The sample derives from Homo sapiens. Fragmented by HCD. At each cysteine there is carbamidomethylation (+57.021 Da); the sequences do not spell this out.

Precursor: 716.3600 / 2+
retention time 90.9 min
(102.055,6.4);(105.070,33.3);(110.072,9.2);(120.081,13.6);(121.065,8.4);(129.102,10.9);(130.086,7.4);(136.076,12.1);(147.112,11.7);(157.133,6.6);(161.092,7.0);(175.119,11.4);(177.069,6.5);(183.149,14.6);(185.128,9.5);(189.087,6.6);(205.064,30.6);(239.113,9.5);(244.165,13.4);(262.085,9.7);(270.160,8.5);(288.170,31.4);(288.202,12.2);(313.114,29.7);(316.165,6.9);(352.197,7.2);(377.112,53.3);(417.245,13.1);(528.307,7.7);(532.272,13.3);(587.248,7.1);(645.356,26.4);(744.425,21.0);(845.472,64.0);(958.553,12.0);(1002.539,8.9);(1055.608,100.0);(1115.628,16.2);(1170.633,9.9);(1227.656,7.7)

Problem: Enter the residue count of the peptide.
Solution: The peptide is 13 residues long.

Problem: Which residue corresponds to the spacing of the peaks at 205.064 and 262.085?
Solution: The difference is 57.021, which corresponds to glycine (G), residue mass 57.021.

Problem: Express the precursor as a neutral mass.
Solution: Take the m/z, subtract 1.00728, multiply what remains by 2, and you get 1430.705 Da.

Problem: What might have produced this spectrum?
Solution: M[Oxidation]GGDPITVIDEIR, confident, 99%

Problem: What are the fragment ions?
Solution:
175.119: y1
288.202: y2
417.245: y3
532.272: y4
645.356: y5
744.425: y6
845.472: y7
958.553: y8
1055.608: y9
528.307: y9^2+
1170.633: y10
1227.656: y11
205.064: b2
262.085: b3
377.112: b4
587.248: b6
313.114: b4-64
177.069: a2
102.055: imm E

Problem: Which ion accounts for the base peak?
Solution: m/z 1055.608 represents y9, namely the last 9 residues (PITVIDEIR), charge 1+.